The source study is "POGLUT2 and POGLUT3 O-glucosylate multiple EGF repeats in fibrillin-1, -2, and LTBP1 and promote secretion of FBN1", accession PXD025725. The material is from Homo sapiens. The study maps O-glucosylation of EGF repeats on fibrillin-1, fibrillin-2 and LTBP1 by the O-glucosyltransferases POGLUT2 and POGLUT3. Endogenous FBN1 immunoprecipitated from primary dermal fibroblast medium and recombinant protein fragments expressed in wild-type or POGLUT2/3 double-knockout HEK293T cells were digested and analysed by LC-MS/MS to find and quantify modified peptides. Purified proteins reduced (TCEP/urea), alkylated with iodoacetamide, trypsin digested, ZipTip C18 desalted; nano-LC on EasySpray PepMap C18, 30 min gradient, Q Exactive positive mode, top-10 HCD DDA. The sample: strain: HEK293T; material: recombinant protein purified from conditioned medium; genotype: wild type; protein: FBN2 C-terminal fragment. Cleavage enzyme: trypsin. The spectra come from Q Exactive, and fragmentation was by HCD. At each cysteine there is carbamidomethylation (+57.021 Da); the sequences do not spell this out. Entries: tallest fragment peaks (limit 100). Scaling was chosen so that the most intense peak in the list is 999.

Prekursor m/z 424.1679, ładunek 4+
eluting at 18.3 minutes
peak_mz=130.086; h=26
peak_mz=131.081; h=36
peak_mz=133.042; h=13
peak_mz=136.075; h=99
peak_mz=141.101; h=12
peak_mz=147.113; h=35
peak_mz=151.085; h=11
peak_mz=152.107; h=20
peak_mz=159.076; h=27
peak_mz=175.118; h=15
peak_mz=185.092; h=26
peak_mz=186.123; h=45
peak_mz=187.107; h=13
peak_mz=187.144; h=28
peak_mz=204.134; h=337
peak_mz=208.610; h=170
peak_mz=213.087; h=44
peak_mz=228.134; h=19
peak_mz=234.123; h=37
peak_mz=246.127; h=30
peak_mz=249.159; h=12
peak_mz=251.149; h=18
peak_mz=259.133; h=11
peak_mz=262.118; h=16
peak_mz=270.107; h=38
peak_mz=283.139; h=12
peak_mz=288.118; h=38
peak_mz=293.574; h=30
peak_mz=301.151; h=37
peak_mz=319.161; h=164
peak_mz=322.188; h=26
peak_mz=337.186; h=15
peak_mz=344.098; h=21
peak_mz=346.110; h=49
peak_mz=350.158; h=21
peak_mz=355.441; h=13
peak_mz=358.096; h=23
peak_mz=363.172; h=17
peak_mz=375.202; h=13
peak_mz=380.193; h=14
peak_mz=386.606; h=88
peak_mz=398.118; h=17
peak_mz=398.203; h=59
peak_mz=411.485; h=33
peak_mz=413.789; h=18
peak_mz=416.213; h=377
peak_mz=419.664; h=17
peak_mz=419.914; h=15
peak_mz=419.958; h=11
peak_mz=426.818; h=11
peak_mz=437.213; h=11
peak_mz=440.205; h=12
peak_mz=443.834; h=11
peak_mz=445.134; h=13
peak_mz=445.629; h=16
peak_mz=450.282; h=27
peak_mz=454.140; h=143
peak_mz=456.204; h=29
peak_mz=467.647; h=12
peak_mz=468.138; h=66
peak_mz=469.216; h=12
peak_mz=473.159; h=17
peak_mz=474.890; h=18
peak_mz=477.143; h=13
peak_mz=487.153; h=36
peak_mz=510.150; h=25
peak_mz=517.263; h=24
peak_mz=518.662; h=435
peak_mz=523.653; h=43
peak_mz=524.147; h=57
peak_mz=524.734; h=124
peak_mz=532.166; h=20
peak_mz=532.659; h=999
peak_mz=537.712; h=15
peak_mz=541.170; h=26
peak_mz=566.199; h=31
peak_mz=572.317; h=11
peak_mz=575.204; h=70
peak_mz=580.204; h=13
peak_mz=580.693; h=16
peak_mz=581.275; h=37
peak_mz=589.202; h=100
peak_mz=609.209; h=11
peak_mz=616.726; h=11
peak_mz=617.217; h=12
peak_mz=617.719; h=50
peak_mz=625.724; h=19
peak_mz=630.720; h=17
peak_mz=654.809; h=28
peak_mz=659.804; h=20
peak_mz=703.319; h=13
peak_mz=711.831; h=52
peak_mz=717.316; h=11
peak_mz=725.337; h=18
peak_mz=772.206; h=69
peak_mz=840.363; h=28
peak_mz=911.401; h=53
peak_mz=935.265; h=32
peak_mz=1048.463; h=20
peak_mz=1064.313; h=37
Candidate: CLCNEGYELTPDGK, carrying a calcium ion in place of two protons (+37.947 Da) at an undetermined site - 0.90
Species: Homo sapiens; Precursor neutral mass: 1692.642 Da
What each peak is: 147.11 = y1, 204.13 = y2, 319.16 = y3, 416.21 = y4, 208.61 = y4++, 517.26 = y5, 259.13 = y5++, 380.19 = y7++, 772.21 = b6, 935.27 = b7, 1064.31 = b8, 130.09 = y1-NH3, 186.12 = y2-H2O, 187.11 = y2-NH3, 301.15 = y3-H2O, 398.20 = y4-H2O, 133.04 = a1, 246.13 = a2, 419.66 = p-H2O++++, 419.91 = p-NH3++++, 270.11 = int(PDG), 136.08 = Imm-Y